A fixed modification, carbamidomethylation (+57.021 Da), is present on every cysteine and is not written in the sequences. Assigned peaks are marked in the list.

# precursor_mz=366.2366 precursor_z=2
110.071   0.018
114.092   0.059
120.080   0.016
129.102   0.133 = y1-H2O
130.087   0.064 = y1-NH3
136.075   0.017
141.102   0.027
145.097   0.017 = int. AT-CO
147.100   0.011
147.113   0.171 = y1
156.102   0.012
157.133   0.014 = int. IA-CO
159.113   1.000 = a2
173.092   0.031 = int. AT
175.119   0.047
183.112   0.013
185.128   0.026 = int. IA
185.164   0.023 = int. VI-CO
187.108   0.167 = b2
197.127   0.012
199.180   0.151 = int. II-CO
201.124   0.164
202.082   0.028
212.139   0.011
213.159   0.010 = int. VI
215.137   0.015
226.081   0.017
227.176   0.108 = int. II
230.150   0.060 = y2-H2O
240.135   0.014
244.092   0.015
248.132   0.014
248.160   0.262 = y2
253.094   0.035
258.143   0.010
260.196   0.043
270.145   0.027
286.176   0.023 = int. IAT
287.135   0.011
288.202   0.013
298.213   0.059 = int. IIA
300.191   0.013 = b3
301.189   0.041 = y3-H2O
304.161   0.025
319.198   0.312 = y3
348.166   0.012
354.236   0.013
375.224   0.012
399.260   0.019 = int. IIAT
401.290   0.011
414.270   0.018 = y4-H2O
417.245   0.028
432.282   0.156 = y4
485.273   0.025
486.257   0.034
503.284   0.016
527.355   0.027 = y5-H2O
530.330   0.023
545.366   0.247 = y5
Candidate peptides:
* SVIIATK - 90%
PTMs: none
Formula: C33H62N8O10
Intensity explained: 79%
Taxon: Mus musculus
Observed mass: 730.459 Da
Stretches of unproven order: S1-V2

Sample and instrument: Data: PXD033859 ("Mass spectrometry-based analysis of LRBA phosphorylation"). Species: Mus musculus. The sample: strain: HEK293T; extract: trypsin digest. Digestion of the proteins employed trypsin. Data were collected on Orbitrap Fusion Lumos.